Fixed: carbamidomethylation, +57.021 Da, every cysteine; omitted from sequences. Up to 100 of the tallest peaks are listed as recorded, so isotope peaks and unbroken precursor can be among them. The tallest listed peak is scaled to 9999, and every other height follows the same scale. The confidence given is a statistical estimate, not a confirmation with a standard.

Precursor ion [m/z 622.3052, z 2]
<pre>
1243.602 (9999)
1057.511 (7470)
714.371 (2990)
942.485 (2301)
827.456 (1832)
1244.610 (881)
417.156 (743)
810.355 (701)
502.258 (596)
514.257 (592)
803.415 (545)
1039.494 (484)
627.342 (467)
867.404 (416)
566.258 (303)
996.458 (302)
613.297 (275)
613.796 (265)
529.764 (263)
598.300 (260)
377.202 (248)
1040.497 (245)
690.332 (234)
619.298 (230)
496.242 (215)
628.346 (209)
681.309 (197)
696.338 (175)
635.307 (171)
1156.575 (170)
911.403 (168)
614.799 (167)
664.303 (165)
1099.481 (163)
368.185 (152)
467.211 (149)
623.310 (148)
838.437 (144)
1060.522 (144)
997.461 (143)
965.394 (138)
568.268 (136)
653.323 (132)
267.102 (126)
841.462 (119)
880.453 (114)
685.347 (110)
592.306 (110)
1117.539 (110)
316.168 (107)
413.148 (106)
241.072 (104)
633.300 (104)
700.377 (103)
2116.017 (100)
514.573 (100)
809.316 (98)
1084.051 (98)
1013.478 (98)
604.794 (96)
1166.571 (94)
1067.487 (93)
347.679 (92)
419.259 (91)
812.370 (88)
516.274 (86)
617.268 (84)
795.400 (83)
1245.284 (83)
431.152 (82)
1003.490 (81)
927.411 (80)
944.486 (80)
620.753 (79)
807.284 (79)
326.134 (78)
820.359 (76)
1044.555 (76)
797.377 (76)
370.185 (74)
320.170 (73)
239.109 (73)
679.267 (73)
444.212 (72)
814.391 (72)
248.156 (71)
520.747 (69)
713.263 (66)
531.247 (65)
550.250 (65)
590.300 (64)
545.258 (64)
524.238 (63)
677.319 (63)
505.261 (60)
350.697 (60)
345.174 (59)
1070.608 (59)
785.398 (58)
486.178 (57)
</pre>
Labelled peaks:
y2 248.156
y3 377.202
b4 417.156
y4-H2O 496.242
y4 514.257
y9-NH3++ 520.747
precursor-H2O++ 613.297
precursor-H2O++ 13C 613.796
b6 617.268
y5 627.342
y5 13C 628.346
y6 714.371
y7 827.456
b8 867.404
y8 942.485
b9 996.458
b9 13C 997.461
y9-H2O 1039.494
y9-H2O 13C 1040.497
y9 1057.511
y10 1156.575
precursor 1243.602
precursor 13C 1244.610
Top hit: SVDDLSLHETK - 99%
PTMs: none; Chemical formula: C52H86N14O21; Calculated monoisotopic mass: 1242.6092 Da; Mass error: -10.7 ppm; Explained intensity: 75%; From protein: CENP-V/GFA domain-containing protein (PDIGIT_LOCUS9415, A0A9W4XLF9); Taxon: Periconia digitata; Measured neutral mass: 1242.596 Da; Specificity: one end was not made by the enzyme; Order not shown by the fragments: T10-K11

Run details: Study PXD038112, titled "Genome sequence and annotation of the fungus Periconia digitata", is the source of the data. The sample was obtained from Periconia digitata. Conditions of this sample: strain: Y3 (CNCM I-4278); material: mycelium. The proteins were cleaved with trypsin. Run on timsTOF Pro.